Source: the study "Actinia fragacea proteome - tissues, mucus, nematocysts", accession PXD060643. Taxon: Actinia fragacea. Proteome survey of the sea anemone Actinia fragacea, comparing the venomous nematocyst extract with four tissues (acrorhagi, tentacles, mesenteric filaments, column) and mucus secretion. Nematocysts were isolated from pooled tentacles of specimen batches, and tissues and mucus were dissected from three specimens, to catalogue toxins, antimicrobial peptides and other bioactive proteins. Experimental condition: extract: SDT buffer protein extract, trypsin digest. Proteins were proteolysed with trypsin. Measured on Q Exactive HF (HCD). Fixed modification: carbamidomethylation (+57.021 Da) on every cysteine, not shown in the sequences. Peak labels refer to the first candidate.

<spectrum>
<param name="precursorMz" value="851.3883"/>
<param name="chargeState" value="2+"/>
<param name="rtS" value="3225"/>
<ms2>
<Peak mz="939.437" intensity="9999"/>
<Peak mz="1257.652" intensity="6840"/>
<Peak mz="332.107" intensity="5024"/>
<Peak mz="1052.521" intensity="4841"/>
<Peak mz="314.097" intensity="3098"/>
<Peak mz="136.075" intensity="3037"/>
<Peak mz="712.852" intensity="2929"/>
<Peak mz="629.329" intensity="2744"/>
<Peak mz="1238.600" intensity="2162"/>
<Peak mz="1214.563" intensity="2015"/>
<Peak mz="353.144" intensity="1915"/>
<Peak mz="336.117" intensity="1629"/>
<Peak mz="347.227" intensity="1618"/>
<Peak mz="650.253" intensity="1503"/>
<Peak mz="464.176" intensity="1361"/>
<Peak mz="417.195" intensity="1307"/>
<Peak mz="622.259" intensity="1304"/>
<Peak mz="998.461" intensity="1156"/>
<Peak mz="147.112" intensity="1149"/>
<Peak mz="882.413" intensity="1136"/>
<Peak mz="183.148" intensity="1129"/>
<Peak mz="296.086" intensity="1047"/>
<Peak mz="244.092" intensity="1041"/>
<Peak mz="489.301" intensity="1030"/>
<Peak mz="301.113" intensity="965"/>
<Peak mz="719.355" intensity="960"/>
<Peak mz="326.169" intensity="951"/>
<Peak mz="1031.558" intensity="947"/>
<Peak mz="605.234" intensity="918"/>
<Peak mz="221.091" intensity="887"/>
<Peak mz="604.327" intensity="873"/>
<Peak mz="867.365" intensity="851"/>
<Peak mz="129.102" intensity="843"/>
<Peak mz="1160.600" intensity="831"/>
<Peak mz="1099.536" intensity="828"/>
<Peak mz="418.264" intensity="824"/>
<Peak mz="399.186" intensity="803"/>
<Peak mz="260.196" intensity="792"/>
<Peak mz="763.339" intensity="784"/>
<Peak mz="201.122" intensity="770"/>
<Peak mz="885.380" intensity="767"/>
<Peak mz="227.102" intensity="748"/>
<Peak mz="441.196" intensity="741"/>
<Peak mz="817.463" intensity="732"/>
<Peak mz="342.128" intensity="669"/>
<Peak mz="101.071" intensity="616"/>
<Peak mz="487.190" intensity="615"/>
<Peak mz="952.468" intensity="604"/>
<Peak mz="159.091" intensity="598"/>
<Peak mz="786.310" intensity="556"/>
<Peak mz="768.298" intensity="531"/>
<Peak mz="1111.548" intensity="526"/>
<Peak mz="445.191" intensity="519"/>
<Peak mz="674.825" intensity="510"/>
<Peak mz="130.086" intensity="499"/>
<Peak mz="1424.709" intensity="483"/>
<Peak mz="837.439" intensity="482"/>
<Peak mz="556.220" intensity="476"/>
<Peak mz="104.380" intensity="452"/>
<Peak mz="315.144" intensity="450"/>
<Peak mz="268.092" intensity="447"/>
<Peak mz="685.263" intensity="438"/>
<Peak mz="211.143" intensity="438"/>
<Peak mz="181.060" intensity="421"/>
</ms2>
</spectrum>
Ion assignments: 147.11 y1, 260.20 y2, 347.23 y3, 418.26 y4, 489.30 y5, 604.33 y6, 719.36 y7, 882.41 y8, 939.44 y9, 1052.52 y10, 1238.60 y11, 221.09 b2, 336.12 b3, 464.18 b4, 650.25 b5, 763.34 b6, 129.10 y1-18, 130.09 y1-17, 674.83 y12-18^2, 622.26 a5, 201.12 internal SL, 244.09 internal DQ, 301.11 internal GDQ, 315.14 internal QW, 487.19 internal GDQW, 101.07 immonium Q, 136.08 immonium Y, 159.09 immonium W
Putative IDs:
#1 YGDQWIGYDDAASLK | firm
PTMs: none | Intensity explained: 49% | Bond coverage: 13 of 14 | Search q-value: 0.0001 | Measured neutral mass: 1700.762 Da | Stretches of unproven order: Y1-G2